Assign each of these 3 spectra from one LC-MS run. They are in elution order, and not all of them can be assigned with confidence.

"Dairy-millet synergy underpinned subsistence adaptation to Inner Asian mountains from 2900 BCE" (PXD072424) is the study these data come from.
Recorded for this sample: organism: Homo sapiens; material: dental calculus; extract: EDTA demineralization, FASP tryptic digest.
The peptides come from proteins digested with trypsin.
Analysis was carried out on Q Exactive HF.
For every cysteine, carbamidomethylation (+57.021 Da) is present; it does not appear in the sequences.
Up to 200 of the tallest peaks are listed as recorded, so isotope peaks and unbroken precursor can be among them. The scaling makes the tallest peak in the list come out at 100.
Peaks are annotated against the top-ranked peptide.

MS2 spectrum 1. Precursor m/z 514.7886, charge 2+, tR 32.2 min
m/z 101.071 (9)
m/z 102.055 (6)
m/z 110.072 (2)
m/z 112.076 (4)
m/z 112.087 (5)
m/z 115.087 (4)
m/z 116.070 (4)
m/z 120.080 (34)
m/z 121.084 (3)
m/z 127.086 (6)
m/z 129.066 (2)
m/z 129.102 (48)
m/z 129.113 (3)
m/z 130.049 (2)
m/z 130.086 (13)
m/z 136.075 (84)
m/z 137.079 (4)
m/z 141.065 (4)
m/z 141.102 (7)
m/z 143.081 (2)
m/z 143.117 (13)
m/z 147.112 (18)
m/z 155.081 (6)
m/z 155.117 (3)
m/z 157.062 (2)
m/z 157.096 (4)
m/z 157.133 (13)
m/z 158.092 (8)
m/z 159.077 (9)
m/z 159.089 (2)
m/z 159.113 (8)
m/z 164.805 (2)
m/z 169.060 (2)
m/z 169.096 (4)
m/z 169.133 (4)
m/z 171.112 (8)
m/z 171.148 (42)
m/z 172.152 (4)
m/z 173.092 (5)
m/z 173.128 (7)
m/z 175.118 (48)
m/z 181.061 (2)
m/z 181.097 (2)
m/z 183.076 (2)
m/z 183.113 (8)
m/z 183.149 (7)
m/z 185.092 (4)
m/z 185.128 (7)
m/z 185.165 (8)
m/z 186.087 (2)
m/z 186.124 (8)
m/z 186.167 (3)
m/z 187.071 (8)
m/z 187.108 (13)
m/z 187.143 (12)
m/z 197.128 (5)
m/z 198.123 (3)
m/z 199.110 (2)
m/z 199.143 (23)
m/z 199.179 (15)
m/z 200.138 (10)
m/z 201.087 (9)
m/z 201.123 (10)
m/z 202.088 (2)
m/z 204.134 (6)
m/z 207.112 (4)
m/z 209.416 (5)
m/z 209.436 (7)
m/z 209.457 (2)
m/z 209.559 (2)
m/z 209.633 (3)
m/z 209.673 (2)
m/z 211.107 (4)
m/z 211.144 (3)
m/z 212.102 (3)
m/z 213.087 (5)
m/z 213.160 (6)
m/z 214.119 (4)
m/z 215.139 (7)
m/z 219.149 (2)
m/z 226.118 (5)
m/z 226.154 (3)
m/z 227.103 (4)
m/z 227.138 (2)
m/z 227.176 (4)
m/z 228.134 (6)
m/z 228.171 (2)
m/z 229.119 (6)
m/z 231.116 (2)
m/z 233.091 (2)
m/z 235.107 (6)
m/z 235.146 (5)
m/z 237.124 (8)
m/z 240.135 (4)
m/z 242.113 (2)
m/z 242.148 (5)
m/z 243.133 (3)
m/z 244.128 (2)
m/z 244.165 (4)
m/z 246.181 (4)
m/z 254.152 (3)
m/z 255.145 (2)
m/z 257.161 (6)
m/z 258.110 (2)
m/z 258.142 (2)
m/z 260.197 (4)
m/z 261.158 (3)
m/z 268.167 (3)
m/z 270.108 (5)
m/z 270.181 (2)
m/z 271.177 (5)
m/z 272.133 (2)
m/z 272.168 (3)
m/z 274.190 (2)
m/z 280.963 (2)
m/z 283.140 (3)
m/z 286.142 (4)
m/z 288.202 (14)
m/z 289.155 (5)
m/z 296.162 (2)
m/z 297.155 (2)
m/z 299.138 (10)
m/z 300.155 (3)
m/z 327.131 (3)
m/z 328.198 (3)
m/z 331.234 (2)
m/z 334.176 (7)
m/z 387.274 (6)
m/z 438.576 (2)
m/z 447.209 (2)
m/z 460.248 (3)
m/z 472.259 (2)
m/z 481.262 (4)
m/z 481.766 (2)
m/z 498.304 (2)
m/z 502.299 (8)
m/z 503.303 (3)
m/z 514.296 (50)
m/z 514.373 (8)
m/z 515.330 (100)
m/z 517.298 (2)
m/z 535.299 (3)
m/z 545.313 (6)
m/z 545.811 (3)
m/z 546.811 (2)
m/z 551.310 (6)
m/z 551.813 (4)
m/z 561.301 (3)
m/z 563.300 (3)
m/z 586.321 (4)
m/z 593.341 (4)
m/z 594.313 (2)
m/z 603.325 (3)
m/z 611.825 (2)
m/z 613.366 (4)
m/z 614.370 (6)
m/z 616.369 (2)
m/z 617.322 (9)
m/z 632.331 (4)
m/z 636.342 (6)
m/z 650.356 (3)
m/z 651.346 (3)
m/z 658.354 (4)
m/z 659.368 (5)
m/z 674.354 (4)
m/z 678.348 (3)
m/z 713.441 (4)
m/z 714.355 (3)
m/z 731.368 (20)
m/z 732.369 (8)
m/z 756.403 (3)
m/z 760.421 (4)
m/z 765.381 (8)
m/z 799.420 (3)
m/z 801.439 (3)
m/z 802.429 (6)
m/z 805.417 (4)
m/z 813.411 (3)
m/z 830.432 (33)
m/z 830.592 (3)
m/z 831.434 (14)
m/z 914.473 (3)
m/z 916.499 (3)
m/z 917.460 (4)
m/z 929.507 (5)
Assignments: 112.087 imm(R-17) | 129.113 imm(R) | 158.092 y1-17 | 171.148 a2 | 172.152 a2 M+1 | 175.118 y1 | 199.143 b2 | 271.177 y2-17 | 288.202 y2 | 387.274 y3 | 502.299 y4 | 503.303 y4 M+1 | 617.322 y5 | 731.368 y6 | 732.369 y6 M+1 | 813.411 y7-17 | 830.432 y7 | 831.434 y7 M+1 | 929.507 y8
Possible peptides: {"VVVNN(deam)DVLR": "95%", "VVVN(deam)NDVLR": "5%"}
Positional isomers that this scan does not fully resolve.
Mods: deamidation on N5
Calculated mass: 1027.5662 Da

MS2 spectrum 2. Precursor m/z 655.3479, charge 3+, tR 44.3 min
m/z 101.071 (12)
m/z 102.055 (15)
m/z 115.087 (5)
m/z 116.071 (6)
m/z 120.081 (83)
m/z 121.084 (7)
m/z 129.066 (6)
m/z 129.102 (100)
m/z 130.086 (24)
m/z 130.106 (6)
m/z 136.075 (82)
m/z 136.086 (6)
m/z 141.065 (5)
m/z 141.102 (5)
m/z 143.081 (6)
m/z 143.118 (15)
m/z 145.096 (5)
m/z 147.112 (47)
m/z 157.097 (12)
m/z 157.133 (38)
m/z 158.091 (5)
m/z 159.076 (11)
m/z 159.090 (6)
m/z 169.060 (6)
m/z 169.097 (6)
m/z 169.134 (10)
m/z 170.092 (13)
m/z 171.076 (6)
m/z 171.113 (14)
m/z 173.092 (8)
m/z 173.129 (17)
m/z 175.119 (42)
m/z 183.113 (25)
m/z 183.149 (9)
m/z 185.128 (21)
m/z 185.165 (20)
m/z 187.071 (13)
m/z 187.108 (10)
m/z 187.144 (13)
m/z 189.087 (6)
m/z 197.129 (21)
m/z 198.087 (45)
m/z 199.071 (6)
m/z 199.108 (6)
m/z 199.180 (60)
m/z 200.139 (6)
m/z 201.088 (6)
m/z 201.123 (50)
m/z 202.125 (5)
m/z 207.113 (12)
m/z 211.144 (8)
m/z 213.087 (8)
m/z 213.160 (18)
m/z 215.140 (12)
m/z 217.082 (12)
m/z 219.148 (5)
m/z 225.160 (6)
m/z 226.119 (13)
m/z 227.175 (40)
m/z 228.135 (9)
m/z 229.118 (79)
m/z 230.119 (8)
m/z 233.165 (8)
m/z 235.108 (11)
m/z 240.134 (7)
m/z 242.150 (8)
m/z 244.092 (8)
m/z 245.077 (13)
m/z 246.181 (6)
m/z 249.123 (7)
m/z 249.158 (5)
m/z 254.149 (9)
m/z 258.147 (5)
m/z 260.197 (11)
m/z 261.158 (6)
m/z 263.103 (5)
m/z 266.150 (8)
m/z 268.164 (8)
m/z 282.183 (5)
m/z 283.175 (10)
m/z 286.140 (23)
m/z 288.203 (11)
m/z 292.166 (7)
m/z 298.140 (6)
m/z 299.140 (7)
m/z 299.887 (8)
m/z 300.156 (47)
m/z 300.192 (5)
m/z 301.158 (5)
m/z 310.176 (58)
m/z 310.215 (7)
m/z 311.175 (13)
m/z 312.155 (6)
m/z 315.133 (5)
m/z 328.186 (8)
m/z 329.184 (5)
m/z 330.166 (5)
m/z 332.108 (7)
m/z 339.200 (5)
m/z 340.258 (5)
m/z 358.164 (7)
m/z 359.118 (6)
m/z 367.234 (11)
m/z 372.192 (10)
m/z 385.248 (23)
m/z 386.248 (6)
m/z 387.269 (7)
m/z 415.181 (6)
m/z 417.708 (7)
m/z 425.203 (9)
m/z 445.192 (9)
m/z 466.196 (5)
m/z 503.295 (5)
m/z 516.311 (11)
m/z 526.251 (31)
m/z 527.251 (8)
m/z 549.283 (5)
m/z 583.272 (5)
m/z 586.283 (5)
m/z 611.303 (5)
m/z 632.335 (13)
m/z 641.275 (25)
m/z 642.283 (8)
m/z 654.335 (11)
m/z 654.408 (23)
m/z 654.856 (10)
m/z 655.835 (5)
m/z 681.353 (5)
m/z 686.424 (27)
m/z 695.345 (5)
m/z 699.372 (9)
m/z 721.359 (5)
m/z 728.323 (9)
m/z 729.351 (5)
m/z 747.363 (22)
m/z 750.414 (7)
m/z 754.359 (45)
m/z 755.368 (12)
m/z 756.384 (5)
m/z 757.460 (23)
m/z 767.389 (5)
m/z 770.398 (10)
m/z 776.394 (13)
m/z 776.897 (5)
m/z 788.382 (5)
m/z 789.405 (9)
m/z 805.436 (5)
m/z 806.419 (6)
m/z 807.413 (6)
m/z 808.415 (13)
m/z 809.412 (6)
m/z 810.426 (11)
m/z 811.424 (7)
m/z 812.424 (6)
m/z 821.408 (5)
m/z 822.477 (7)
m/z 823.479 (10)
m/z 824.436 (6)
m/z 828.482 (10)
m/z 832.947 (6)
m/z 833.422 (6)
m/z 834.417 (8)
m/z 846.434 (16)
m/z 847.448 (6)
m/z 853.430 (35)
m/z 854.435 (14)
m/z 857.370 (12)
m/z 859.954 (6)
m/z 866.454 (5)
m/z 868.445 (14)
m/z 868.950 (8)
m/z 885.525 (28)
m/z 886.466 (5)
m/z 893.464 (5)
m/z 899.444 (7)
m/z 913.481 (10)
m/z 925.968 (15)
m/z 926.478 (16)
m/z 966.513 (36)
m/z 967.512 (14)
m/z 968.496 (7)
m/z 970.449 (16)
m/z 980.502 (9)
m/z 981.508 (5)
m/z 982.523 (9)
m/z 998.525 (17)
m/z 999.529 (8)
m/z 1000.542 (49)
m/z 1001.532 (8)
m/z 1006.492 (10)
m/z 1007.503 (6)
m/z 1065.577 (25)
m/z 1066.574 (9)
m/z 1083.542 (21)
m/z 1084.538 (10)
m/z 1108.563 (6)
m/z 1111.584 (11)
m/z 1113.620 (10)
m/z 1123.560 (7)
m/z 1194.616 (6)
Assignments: 102.055 imm(E) | 129.102 y1-18 | 130.086 y1-17 | 130.106 y1-18 M+1 | 136.075 imm(Y) | 147.112 y1 | 201.123 a2 | 202.125 a2 M+1 | 229.118 b2 | 230.119 b2 M+1 | 292.166 y2-18 | 300.156 b3 | 301.158 b3 M+1 | 310.176 y2 | 312.155 int. LDT-18 | 328.186 int. VLD | 330.166 int. LDT | 332.108 int. DTD | 359.118 int. N(deam)EN | 415.181 int. DALN(deam) | 425.203 y3 | 445.192 int. LDTD | 526.251 y4 | 527.251 y4 M+1 | 641.275 y5 | 642.283 y5 M+1 | 754.359 y6 | 755.368 y6 M+1 | 767.389 y13-18^2 | 776.394 y13^2 | 776.897 y13^2 M+1 | 824.436 y14-17^2 | 832.947 y14^2 | 853.430 y7 | 854.435 y7 M+1 | 859.954 y15-17^2 | 868.445 y15^2 | 868.950 y15^2 M+1 | 899.444 b8 | 925.968 y16^2 | 926.478 y16^2 M+1 | 966.513 y8 | 967.512 y8 M+1 | 980.502 b9-18 | 981.508 b9-18 M+1 | 998.525 b9 | 999.529 b9 M+1 | 1065.577 y9 | 1066.574 y9 M+1 | 1111.584 b10
Possible peptides: {"IDALN(deam)ENKVLVLDTDYK": "50%", "IDALNEN(deam)KVLVLDTDYK": "45%"}
Positional isomers that this scan does not fully resolve.

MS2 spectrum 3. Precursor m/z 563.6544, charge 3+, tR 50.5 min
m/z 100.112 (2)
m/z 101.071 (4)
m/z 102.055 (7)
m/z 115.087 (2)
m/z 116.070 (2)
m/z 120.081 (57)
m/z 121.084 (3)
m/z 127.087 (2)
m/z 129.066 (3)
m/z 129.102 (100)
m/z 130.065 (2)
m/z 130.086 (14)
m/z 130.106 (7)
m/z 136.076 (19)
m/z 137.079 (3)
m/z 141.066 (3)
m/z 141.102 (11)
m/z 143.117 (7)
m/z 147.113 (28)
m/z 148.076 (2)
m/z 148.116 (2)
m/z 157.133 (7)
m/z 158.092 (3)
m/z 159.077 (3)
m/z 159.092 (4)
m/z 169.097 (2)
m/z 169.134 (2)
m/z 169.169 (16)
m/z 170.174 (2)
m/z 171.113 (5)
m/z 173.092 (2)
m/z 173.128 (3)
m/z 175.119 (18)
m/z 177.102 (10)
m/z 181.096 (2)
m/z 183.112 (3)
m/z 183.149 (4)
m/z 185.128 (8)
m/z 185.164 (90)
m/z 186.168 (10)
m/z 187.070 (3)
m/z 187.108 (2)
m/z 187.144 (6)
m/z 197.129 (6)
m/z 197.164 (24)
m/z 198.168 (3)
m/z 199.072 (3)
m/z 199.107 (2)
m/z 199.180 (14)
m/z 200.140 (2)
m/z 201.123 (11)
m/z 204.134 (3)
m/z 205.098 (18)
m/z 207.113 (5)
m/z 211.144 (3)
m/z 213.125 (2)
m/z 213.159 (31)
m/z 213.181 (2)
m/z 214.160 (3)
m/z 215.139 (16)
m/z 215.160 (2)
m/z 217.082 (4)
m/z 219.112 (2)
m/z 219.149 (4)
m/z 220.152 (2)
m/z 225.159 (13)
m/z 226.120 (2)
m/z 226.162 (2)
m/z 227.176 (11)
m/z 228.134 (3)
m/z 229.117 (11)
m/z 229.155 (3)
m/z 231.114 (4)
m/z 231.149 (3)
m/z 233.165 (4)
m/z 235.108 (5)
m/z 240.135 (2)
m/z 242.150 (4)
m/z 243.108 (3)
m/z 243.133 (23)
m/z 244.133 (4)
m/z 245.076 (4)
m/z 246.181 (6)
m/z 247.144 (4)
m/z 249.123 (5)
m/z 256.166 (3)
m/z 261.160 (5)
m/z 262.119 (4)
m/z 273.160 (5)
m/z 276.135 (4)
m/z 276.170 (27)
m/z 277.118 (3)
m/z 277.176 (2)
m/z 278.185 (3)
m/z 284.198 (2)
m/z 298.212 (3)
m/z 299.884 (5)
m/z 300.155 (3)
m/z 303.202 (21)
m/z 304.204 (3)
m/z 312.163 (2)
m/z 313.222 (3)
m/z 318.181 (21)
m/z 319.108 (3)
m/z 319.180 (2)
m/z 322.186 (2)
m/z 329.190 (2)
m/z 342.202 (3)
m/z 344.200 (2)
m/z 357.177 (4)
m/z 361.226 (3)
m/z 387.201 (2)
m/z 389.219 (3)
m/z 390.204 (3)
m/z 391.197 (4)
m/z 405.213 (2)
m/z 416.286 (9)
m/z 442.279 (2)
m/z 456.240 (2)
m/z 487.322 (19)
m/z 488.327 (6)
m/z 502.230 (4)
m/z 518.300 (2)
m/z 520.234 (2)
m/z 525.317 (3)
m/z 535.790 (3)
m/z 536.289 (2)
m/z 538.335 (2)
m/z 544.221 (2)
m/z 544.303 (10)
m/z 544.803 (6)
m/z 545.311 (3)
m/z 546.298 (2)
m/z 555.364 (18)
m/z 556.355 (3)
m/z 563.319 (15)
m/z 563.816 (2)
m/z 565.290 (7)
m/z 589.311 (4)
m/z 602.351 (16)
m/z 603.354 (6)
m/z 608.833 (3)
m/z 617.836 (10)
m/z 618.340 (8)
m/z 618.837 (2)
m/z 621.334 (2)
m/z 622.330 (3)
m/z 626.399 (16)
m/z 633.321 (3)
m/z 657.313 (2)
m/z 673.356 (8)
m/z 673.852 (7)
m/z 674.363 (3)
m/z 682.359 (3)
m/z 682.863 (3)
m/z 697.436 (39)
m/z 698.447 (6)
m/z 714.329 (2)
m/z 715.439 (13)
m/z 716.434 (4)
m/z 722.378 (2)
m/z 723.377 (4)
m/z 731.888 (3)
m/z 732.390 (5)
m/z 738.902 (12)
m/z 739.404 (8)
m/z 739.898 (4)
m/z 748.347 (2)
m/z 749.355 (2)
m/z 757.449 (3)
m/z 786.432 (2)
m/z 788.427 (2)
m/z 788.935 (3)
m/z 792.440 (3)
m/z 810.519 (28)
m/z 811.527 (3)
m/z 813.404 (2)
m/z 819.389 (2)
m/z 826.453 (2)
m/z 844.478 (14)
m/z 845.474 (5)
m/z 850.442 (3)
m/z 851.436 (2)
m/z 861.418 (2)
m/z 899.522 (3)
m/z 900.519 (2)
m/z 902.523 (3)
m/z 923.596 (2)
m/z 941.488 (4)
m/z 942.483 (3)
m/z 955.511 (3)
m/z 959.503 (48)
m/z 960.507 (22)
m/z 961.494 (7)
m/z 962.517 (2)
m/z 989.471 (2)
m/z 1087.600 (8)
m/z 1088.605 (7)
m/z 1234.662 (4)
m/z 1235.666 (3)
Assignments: 101.071 a1 | 102.055 imm(E) | 129.102 y1-18 | 130.086 y1-17 | 130.106 y1-18 M+1 | 136.076 imm(Y) | 137.079 imm(Y) M+1 | 147.113 y1 | 148.116 y1 M+1 | 228.134 int. GLG | 229.155 y2-17 | 242.150 b2 | 246.181 y2 | 300.155 int. LEG | 303.202 y3 | 304.204 y3 M+1 | 357.177 b3 | 416.286 y4 | 535.790 b9-17^2 | 536.289 b9-17^2 M+1 | 544.303 b9^2 | 544.803 b9^2 M+1 | 602.351 y6 | 603.354 y6 M+1 | 608.833 b10^2 | 715.439 y7 | 810.519 y8-18 | 811.527 y8-18 M+1 | 1087.600 b9 | 1088.605 b9 M+1
Possible peptides: {"QLDNYVKILEGLGVK": "98%"}
Mods: none
Calculated mass: 1687.9509 Da